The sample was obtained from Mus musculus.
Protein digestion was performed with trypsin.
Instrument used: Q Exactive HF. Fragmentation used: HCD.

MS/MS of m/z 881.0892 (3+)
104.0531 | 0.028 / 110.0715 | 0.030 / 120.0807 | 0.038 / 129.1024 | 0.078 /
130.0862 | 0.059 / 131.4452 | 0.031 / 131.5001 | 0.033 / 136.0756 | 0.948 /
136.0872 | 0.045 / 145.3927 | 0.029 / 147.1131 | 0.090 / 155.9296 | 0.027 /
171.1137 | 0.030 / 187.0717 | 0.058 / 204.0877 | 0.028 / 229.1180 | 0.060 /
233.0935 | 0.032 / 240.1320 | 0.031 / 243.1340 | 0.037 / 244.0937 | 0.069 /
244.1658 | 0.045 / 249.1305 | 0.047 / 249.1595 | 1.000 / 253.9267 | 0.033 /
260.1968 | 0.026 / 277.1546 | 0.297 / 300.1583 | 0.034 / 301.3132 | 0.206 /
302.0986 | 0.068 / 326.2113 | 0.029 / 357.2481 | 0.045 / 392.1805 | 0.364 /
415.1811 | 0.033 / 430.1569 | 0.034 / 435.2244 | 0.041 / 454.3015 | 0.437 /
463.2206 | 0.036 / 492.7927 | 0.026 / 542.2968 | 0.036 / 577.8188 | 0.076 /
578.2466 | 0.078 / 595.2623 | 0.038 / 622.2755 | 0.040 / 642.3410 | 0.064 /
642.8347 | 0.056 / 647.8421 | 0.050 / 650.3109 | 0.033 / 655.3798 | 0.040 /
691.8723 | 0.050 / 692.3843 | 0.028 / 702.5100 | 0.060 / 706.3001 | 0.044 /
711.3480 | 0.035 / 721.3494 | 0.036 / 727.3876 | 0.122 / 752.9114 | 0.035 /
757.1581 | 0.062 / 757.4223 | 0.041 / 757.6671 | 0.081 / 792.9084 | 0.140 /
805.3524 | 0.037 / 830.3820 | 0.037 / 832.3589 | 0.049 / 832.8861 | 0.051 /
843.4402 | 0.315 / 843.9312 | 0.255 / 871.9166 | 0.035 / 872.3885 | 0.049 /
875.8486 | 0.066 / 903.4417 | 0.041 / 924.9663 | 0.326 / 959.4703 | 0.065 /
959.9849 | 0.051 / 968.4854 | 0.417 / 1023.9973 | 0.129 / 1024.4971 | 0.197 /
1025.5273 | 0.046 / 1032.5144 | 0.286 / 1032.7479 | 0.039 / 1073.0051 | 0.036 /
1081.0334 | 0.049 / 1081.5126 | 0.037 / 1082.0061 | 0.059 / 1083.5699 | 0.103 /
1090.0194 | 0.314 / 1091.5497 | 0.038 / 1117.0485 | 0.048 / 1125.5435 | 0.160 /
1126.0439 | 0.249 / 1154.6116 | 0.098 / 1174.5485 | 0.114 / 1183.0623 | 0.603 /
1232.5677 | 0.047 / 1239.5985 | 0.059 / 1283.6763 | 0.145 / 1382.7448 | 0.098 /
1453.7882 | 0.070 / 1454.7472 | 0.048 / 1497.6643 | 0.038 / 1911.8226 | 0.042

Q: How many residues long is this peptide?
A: 24 residues long.

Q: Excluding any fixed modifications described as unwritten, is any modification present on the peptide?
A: No.

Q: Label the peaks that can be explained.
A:
mz,ion
147.1131,y_1+
260.1968,y_2+
357.2481,y_3+
454.3015,y_4+
655.3798,y_6+
1083.5699,y_10+
542.2968,y_10++
1154.6116,y_11+
577.8188,y_11++
1283.6763,y_12+
642.3410,y_12++
1382.7448,y_13+
691.8723,y_13++
1453.7882,y_14+
727.3876,y_14++
792.9084,y_15++
843.4402,y_16++
924.9663,y_17++
968.4854,y_18++
1032.5144,y_19++
1090.0194,y_20++
1125.5435,y_21++
1183.0623,y_22++
1239.5985,y_23++
277.1546,b_2+
392.1805,b_3+
463.2206,b_4+
578.2466,b_5+
706.3001,b_6+
129.1024,y_1-H2O+
130.0862,y_1-NH3+
959.4703,y_18-H2O++
959.9849,y_18-NH3++
1023.9973,y_19-NH3++
1081.0334,y_20-H2O++
1081.5126,y_20-NH3++
1117.0485,y_21-NH3++
1174.5485,y_22-NH3++
249.1595,a_2+
435.2244,a_4+
171.1137,int AV
187.0717,int DA
229.1180,int LD
233.0935,int TM
244.0937,int DQ
302.0986,int DAD
415.1811,int LDAD
430.1569,int DADQ
104.0531,imm(M)
136.0756,imm(Y)
1024.4971,y_19-NH3++ isotope
1082.0061,y_20-NH3++ isotope
1126.0439,y_21++ isotope

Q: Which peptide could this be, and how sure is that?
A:
1) YLDADQSYTMAVEAGQSRSNPPLK: 0.99

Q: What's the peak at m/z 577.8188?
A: The ion at m/z 577.8188 is y_11++, corresponding to the last 11 residues (AGQSRSNPPLK), charge 2+.

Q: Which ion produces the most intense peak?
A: You are looking at a_2+ at m/z 249.1595, which corresponds to the first 2 residues (YL), charge 1+, minus CO.

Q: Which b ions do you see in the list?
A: b2, b3, b4, b5 and b6.

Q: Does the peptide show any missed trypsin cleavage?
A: 1: after R18.